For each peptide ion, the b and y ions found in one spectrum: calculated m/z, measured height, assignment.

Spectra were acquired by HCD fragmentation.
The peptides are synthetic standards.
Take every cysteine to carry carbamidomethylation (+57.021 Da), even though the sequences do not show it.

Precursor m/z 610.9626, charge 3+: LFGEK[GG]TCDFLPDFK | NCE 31
147.113   6 <y1>
253.634   3 <y4^2+>
261.160   18 <b2>
294.181   42 <y2>
318.181   2 <b3>
409.208   5 <y3>
447.224   1 <b4>
506.261   100 <y4>
521.239   2 <y8^2+>
533.237   3 <b8^2+>
606.771   1 <b9^2+>
619.345   20 <y5>
689.362   4 <b5>
692.832   15 <y10^2+>
757.353   3 <y11^2+>
766.413   15 <y6>
785.864   26 <y12^2+>
790.409   2 <b6>
859.398   24 <y13^2+>
881.440   18 <y7>
950.440   2 <b7>
1041.471   16 <y8>
1065.467   18 <b8>
1142.519   18 <y9>
1212.535   11 <b9>

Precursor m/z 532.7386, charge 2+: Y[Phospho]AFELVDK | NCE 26
147.113   11 <y1>
262.140   39 <y2>
315.074   40 <b2>
361.208   29 <y3>
375.705   7 <y6^2+>
411.224   1 <y7^2+>
462.142   14 <b3>
474.292   36 <y4>
591.185   14 <b4>
603.335   50 <y5>
704.269   9 <b5>
750.403   100 <y6>
803.338   5 <b6>
821.440   21 <y7>
918.365   1 <b7>

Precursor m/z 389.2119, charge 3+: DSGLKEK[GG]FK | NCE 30
147.113   67 <y1>
203.066   30 <b2>
260.088   6 <b3>
294.181   48 <y2>
373.172   5 <b4>
397.232   66 <y5^2+>
453.774   86 <y6^2+>
482.285   100 <y7^2+>
525.801   60 <y8^2+>
536.319   37 <y3>
630.309   5 <b6>
665.362   66 <y4>
793.457   47 <y5>
906.541   3 <y6>

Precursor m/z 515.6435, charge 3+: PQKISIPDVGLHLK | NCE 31
147.113   11 <y1>
226.119   20 <b2>
260.197   10 <y2>
333.719   2 <y6^2+>
334.211   10 <b6^2+>
354.214   20 <b3>
397.256   10 <y3>
439.758   100 <y8^2+>
440.250   53 <b8^2+>
467.298   11 <b4>
554.330   13 <b5>
567.361   35 <y5>
643.367   5 <b12^2+>
660.406   5 <y12^2+>
666.430   33 <y6>
667.414   28 <b6>
781.457   35 <y7>
878.509   63 <y8>

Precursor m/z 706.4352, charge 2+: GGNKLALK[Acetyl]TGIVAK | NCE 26
147.113   15 <y1>
218.150   29 <y2>
229.093   6 <b3>
317.218   17 <y3>
357.188   23 <b4>
430.302   3 <y4>
470.272   50 <b5>
487.324   10 <y5>
491.788   3 <b10^2+>
541.309   36 <b6>
548.330   13 <b11^2+>
588.372   26 <y6>
597.864   9 <b12^2+>
633.382   3 <b13^2+>
649.414   9 <y12^2+>
654.393   22 <b7>
758.477   35 <y7>
824.499   19 <b8>
871.561   46 <y8>
925.547   7 <b9>
942.598   100 <y9>
982.568   9 <b10>
1055.682   65 <y10>
1095.652   19 <b11>
1183.777   2 <y11>
1194.720   20 <b12>
1265.758   11 <b13>